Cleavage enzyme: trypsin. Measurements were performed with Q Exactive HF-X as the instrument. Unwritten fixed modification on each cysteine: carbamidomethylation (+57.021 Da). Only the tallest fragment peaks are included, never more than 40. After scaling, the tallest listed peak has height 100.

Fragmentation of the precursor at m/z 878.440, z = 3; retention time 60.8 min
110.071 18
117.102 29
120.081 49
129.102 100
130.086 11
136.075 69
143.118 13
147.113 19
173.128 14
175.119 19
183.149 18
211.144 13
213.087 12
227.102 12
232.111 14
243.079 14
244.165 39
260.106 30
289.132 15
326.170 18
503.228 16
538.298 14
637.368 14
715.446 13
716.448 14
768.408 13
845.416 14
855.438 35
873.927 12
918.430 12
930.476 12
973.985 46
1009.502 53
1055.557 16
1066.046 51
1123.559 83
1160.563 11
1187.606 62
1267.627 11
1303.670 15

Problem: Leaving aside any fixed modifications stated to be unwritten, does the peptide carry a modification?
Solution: No, none to report.

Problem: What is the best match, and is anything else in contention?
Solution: VCKDLASLGRDDFTSLSMVLYSR
Conf.: 99%

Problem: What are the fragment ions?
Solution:
ion	m/z
immonium F	120.081
immonium Y	136.075
y(1)+	175.119
a(2)+	232.111
b(2)+	260.106
int(CK)	289.132
b(4)+	503.228
y(4)+	538.298
y(5)+	637.368
y(6)+	768.408
y(14)++	845.416
y(7)+	855.438
y(15)++	873.927
y(16)++	930.476
y(17)++	973.985
y(18)++	1009.502
y(9)+	1055.557
y(19)++	1066.046
y(20)++	1123.559
y(21)++	1187.606
y(22)++	1267.627
y(11)+	1303.670